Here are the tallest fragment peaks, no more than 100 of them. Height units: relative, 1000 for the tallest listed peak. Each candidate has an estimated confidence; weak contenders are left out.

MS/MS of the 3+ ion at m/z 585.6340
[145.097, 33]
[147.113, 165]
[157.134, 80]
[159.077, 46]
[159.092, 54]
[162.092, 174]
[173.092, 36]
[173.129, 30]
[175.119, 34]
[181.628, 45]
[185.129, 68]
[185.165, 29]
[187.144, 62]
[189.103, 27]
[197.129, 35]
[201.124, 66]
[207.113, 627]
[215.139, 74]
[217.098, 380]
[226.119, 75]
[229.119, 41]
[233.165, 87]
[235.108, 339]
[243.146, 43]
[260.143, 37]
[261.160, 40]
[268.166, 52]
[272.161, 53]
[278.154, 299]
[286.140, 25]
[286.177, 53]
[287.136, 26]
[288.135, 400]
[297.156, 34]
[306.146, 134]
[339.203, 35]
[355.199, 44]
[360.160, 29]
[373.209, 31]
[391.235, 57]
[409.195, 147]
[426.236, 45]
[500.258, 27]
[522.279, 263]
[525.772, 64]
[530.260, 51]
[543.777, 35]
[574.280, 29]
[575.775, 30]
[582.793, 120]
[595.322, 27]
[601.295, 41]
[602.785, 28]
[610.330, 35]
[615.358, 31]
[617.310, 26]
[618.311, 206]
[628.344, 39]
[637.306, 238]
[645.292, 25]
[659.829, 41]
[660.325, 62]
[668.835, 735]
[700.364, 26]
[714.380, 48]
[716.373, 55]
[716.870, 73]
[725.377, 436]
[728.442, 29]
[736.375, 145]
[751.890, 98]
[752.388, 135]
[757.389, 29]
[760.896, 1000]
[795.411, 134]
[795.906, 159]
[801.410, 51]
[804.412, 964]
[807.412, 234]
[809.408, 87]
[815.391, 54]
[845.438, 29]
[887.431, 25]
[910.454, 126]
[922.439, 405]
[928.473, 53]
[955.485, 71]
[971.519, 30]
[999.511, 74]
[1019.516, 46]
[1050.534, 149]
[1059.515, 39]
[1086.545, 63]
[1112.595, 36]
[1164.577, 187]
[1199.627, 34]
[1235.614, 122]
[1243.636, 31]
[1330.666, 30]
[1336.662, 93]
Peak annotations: y1+ = 147.113, y2+ = 278.154, y3+ = 409.195, y4+ = 522.279, y5+ = 637.306, y6+ = 736.375, y7+ = 807.412, y8+ = 922.439, y9+ = 1050.534, y9++ = 525.772, y10+ = 1164.577, y10++ = 582.793, y11+ = 1235.614, y11++ = 618.311, y12+ = 1336.662, y12++ = 668.835, y13++ = 725.377, y14++ = 760.896, y15++ = 804.412, b2+ = 235.108, b3+ = 306.146, b10+ = 1019.516, b12++ = 617.310, y2-H2O+ = 260.143, y10-NH3++ = 574.280, y12-H2O++ = 659.829, y12-NH3++ = 660.325, y13-H2O++ = 716.373, y13-NH3++ = 716.870, y14-H2O++ = 751.890, y14-NH3++ = 752.388, y15-H2O++ = 795.411, y15-NH3++ = 795.906, b2-H2O+ = 217.098, b3-H2O+ = 288.135, a2+ = 207.113, internal TA-CO = 145.097, internal AL-CO = 157.134, internal SA = 159.077, internal TA = 173.092, internal AL = 185.129, internal LT-CO = 187.144, internal LT-H2O = 197.129, internal DL-CO = 201.124, internal LT = 215.139, internal DL = 229.119, internal NK = 243.146, internal ALT-H2O = 268.166, internal SAL = 272.161, internal DAV = 286.140, internal ALT = 286.177, internal TAN = 287.136, internal DLM = 360.160, internal SALT = 373.209
Putative peptide: FSALTANKDAVDLMMK (confident, 99%)
Modified residues: none | Chemical formula: C76H127N19O24S2 | Monoisotopic mass: 1753.8743 Da | Error: +3.4 ppm | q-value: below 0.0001 | Precursor neutral mass: 1753.880 Da | Order not fixed by the main ion series: none

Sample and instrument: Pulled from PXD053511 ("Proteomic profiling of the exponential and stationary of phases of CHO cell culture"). Sampled organism(s): Cricetulus griseus. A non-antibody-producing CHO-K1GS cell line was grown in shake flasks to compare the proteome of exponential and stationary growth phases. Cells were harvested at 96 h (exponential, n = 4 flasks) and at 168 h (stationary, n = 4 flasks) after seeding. Peptides were generated by digestion with trypsin. These are HCD spectra acquired on Orbitrap Eclipse.